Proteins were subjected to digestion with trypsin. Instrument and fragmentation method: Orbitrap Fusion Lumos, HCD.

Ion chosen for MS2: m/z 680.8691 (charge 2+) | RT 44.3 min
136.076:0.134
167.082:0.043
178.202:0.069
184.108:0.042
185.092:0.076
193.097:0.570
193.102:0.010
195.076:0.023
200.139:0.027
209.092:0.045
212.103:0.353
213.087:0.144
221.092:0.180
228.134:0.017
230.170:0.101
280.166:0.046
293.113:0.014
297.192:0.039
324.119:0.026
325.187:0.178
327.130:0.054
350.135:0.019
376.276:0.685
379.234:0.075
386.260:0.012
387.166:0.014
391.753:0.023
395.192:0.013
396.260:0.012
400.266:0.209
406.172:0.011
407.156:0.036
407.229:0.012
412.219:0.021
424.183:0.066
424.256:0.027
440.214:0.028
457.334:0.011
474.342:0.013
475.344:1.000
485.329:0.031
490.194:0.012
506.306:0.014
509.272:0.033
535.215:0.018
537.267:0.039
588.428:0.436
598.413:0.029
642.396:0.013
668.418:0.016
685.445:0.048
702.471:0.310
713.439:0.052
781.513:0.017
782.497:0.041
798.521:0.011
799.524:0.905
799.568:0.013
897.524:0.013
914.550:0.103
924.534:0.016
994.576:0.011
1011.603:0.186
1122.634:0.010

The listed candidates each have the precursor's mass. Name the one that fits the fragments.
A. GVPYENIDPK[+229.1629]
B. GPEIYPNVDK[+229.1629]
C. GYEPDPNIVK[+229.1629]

C, sequence GYEPDPNIVK[+229.1629].

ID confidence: 99%
Labelled peaks: 475.344 (y2) | 799.524 (y5) | 376.276 (y1) | 193.097 (a2) | 588.428 (y3) | 212.103 (int(PN)) | 702.471 (y4) | 400.266 (y5^2) | 1011.603 (y7) | 221.092 (b2) | 325.187 (int(PNI)) | 213.087 (int(PD)) | 136.076 (imm(Y)) | 914.550 (y6) | 230.170 (intact tag) | 185.092 (int(PD-CO)) | 424.183 (int(PDPN)) | 327.130 (int(DPN)) | 685.445 (y4-NH3) | 184.108 (int(PN-CO)) | 782.497 (y5-NH3) | 537.267 (int(PDPNI)) | 440.214 (int(DPNI)) | 200.139 (int(NI-CO)) | 424.256 (int(PNIV)) | 391.753 (y5-NH3^2) | 350.135 (b3) | 228.134 (int(NI)) | 506.306 (y7^2) | 293.113 (int(YE)) | 897.524 (y6-NH3) | 994.576 (y7-NH3) | 457.334 (y2-H2O) | 1122.634 (y8-H2O)